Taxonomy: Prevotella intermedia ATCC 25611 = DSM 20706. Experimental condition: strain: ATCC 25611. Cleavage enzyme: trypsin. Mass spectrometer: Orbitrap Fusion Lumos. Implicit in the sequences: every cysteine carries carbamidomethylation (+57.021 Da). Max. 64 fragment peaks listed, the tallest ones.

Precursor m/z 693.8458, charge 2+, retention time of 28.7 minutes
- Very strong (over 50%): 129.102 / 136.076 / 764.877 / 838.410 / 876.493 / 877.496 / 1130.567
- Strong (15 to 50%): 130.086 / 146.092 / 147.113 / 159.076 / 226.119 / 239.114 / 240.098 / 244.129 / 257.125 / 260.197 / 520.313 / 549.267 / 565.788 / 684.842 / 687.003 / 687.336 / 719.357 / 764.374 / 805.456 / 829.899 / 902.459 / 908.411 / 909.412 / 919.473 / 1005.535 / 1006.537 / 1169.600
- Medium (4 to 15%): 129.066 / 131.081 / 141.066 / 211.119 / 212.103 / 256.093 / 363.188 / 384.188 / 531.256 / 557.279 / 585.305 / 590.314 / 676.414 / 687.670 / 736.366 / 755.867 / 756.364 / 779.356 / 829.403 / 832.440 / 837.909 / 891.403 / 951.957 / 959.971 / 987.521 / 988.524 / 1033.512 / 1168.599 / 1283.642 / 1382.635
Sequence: QQPNSIENITDK
Confidence: 99%
Elemental formula: C57H95N17O23 | Precursor mass error: -1.2 ppm | Intensity explained: 34% | Order not shown by the fragments: N8-I9, T10-D11
Matched peaks: y1-H2O = 129.10; y1-NH3 = 130.09; y1 = 147.11; b2-H2O = 239.11; b2-NH3 = 240.10; y2-H2O = 244.13; b2 = 257.13; y3 = 363.19; y10-NH3^2+ = 557.28; y10^2+ = 565.79; y5 = 590.31; precursor-H2O^2+ = 684.84; y6 = 719.36; y7 = 832.44; y8 = 919.47; y9 = 1033.51; y10 = 1130.57
Probable co-eluting peptide: GTDKFGTSNYEAERPYLK, 3+, precursor 692.67. Ions: b2 = 159.08; y2 = 260.20; y4 = 520.31; b5 = 549.27; y5 = 676.41; y6 = 805.46; y7 = 876.49; b9 = 908.41; y8 = 1005.54; y9 = 1168.60